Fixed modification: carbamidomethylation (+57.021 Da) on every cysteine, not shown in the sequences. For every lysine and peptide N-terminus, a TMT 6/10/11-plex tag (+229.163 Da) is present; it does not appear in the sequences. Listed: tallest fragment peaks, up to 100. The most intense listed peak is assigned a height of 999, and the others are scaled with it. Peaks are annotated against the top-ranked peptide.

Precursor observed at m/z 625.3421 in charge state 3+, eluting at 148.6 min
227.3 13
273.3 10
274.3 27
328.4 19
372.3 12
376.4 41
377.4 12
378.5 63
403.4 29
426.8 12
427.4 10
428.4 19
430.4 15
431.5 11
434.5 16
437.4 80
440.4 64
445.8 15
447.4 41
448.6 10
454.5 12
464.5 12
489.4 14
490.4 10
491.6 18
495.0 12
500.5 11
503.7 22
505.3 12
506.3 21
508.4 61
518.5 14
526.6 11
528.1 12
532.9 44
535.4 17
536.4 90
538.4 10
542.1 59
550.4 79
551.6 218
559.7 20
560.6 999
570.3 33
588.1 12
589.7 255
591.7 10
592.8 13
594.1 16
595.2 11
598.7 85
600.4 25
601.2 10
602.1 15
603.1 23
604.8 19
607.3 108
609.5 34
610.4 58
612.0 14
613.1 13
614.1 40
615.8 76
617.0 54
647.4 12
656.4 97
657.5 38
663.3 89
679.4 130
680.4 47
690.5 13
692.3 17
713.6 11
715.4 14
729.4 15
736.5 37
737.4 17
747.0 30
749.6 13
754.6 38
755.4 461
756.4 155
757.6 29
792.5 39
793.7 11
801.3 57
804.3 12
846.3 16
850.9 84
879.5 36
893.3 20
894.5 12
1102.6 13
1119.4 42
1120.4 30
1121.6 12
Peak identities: [(274.3, "y2 +VR"), (403.4, "y3 +E"), (550.4, "y4 +F"), (679.4, "y5 +E"), (792.5, "y6 +I"), (893.3, "y7 +T"), (447.4, "y7++"), (560.6, "y9++ +PE"), (656.4, "b4"), (755.4, "b5 +V"), (598.7, "b9++"), (663.3, "b10++ +E"), (736.5, "b11++ +F"), (850.9, "b13++ +EV"), (532.9, "b8-H2O++"), (551.6, "y9-H2O++ or y9-NH3++"), (589.7, "b9-H2O++ or b9-NH3++"), (657.5, "b4 M+1"), (680.4, "y5 M+1"), (756.4, "b5 M+1"), (793.7, "y6 M+1"), (894.5, "y7 M+1")]
Candidate sequences:
- SLPEVPETIEFEVR (confidence 99%)
Theoretical neutral mass: 1873.0036 Da | Error: +0.5 ppm | Source protein: Basement membrane-specific heparan sulfate proteoglycan core protein (Hspg2, Q05793)

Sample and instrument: Material from Mus musculus was analysed. Sample conditions: strain: C2C12; material: myoblast cells; treatment: APEX-galectin-1 proximity labeling; extract: streptavidin enrichment of biotinylated proteins. The digest was prepared with trypsin. Fragmentation by CID; spectra measured on Orbitrap Fusion. MS2 resolution: low (0.5 m/z tolerance).